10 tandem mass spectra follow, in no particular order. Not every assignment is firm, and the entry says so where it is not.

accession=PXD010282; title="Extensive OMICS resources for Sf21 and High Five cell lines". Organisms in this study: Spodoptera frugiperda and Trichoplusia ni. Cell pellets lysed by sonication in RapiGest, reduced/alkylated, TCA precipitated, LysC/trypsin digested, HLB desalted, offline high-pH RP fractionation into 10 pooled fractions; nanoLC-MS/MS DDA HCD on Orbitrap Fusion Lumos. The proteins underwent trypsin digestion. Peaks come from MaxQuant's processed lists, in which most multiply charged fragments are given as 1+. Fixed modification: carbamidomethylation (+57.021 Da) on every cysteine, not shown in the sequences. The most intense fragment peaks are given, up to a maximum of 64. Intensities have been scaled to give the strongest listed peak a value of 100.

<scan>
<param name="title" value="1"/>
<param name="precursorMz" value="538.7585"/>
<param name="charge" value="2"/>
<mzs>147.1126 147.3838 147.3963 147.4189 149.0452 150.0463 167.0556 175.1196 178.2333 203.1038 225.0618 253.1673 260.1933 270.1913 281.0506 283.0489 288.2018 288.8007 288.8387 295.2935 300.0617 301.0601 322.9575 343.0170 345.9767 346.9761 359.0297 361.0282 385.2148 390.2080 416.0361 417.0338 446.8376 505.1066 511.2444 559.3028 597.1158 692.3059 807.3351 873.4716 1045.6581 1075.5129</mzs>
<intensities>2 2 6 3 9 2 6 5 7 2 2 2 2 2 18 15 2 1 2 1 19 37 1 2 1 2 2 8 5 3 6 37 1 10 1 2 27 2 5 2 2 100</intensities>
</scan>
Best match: not identified

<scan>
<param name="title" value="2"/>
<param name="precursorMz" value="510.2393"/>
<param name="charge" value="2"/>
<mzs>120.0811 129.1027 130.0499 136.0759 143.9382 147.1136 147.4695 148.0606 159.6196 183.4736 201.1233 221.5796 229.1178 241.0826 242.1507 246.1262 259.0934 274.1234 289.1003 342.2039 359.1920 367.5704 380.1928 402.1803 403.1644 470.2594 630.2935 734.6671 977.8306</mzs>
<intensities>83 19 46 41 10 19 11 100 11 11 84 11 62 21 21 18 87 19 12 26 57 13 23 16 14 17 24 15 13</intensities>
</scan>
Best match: DLIQCLEE, strong
Intensity explained: 59%
What each peak is: 130.05 = y1-H2O; 148.06 = y1; 201.12 = a2; 229.12 = b2; 242.15 = int. IQ; 246.13 = int. CL-CO; 259.09 = y2-H2O; 274.12 = int. CL; 342.20 = b3; 402.18 = int. IQC; 403.16 = int. CLE; 470.26 = b4; 630.29 = b5

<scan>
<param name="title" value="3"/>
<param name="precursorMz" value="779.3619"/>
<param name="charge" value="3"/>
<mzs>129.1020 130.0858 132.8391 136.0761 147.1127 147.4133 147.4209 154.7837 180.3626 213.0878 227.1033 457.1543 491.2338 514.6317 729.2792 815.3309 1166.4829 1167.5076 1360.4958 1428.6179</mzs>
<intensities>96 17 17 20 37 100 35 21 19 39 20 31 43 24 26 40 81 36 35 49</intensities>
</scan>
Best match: no confident match

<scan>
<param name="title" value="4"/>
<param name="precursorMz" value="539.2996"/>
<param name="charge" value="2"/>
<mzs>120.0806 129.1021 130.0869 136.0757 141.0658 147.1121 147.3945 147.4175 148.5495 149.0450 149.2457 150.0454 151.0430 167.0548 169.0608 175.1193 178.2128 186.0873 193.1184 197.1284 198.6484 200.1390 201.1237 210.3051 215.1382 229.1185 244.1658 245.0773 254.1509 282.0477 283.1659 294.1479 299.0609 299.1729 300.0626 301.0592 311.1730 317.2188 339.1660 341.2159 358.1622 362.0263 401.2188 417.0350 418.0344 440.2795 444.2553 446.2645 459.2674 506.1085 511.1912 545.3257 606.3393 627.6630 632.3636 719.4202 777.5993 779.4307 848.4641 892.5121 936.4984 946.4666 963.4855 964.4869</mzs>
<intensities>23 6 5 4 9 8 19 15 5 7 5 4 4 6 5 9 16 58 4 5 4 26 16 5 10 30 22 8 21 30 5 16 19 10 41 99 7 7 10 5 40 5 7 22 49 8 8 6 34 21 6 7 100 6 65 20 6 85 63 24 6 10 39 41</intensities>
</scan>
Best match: ANIFSVEGIK, very strong
Intensity explained: 24%
Protein: Uncharacterized protein LOC113496400 (LOC113496400, A0A7E5VSS2)
Protein positions: 446-455
Taxon: Trichoplusia ni
What each peak is: 120.08 = Imm-F; 129.10 = y1-H2O; 130.09 = y1-NH3; 147.11 = y1; 169.06 = b2-NH3; 186.09 = b2; 299.17 = b3; 317.22 = y3; 446.26 = y4; 545.33 = y5; 632.36 = y6; 779.43 = y7; 892.51 = y8

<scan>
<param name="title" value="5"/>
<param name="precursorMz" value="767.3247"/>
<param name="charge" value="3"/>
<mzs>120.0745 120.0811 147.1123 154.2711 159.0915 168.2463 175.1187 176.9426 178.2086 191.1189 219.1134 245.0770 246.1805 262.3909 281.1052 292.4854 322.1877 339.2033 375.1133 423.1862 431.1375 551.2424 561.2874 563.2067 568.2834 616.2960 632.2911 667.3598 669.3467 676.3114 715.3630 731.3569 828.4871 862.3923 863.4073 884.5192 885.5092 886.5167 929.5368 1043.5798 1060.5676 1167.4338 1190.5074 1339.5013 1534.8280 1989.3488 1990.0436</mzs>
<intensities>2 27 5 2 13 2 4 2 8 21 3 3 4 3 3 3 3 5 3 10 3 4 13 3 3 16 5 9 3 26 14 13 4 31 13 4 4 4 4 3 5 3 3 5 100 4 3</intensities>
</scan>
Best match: unknown

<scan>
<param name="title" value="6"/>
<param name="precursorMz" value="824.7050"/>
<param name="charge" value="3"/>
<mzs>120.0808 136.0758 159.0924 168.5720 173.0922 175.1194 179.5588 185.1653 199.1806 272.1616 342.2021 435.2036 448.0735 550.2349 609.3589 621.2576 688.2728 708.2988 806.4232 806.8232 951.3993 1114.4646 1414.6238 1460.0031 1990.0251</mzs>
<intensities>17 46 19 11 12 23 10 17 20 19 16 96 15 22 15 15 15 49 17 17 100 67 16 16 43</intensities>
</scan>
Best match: unidentified

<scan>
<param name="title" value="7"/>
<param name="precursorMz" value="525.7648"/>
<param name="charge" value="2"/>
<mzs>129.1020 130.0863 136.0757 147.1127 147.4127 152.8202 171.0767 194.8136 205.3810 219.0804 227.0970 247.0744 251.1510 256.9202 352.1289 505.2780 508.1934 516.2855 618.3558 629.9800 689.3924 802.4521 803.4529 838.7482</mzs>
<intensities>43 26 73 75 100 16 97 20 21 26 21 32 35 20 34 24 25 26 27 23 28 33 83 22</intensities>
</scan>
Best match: none found

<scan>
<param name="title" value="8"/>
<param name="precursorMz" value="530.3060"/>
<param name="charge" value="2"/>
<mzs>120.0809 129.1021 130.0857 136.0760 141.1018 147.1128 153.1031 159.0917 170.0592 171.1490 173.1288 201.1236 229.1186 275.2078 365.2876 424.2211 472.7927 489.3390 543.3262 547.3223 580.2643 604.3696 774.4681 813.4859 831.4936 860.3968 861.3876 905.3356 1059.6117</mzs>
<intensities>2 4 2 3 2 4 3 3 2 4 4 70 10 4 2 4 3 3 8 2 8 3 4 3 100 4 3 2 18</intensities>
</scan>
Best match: DIGGLDTLKK, very strong
Intensity explained: 80%
Protein: Peroxisomal ATPase PEX6 (LOC113504967, A0A7E5WRA0)
Protein positions: 634-643
Taxon: Trichoplusia ni
What each peak is: 129.10 = y1-H2O; 130.09 = y1-NH3; 147.11 = y1; 201.12 = a2; 229.12 = b2; 275.21 = y2; 472.79 = y9²⁺; 489.34 = y4; 604.37 = y5; 774.47 = y7; 813.49 = y8-H2O; 831.49 = y8; 1059.61 = precursor

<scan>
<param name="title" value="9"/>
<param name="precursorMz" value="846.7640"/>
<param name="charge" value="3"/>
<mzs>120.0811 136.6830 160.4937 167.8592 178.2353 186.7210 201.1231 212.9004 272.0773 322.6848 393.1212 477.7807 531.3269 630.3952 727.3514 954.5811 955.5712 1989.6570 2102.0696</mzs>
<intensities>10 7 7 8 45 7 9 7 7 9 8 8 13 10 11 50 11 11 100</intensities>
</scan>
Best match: EVAHPLRDGMNESFPNLVGLVSR isolated at M+1, very weak
What each peak is: 120.08 = Imm-F; 201.12 = a2; 477.78 = y9²⁺; 531.33 = y5; 630.40 = y6; 954.58 = y9

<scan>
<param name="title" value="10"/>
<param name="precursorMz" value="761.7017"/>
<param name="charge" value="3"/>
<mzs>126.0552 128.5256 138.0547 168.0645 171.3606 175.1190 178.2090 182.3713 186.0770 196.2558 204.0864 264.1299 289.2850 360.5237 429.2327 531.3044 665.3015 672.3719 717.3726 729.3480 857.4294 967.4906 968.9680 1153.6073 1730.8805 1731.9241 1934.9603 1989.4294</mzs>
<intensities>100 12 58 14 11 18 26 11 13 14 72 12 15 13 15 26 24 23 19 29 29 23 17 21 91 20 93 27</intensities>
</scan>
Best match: no reliable match